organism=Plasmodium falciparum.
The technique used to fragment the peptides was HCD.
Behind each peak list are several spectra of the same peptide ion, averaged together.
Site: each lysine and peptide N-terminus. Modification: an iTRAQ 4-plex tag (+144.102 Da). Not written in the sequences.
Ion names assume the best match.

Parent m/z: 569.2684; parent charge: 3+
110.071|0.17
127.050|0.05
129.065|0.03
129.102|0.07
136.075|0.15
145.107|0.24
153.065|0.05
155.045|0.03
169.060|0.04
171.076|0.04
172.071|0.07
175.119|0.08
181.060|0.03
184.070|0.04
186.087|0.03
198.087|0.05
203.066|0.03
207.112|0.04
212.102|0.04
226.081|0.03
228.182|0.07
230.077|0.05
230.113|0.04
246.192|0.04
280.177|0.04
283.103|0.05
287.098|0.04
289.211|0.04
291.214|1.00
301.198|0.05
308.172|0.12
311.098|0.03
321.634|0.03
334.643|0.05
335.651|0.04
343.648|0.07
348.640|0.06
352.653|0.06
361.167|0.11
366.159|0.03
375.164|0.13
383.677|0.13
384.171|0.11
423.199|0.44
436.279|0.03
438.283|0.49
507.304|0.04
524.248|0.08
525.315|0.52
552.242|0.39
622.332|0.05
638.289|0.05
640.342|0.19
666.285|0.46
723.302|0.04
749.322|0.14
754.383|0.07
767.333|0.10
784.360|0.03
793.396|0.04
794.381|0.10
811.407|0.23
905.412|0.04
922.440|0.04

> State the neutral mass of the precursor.
That works out to 1704.783 Da: (m/z − 1.00728) × 3.

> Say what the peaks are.
291.214: y1 +K, 438.283: y2 +F, 525.315: y3 +S, 640.342: y4 +D, 754.383: y5 +N, 811.407: y6 +G, 308.172: b1 +Y, 423.199: b2 +D, 552.242: b3 +E, 666.285: b4 +N, 767.333: b5 +T, 507.304: y3-H2O, 622.332: y4-H2O, 793.396: y6-H2O, 794.381: y6-NH3, 922.440: y7-NH3, 749.322: b5-H2O, 280.177: a1, 524.248: a3, 638.289: a4, 172.071: internal-GN, 186.087: internal-QG, 203.066: internal-DS, 212.102: internal-TQ-H2O, 230.077: internal-ND, 230.113: internal-TQ, 287.098: internal-GND, 136.075: immonium Y, 145.107: cleaved tag

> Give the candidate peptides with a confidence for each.
YDENTQGNDSFK
Conf.: 99%

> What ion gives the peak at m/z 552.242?
You are looking at b3 at m/z 552.242, which corresponds to the first 3 residues (YDE), charge 1+.

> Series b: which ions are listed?
b1, b2, b3, b4 and b5.

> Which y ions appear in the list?
y1, y2, y3, y4, y5 and y6.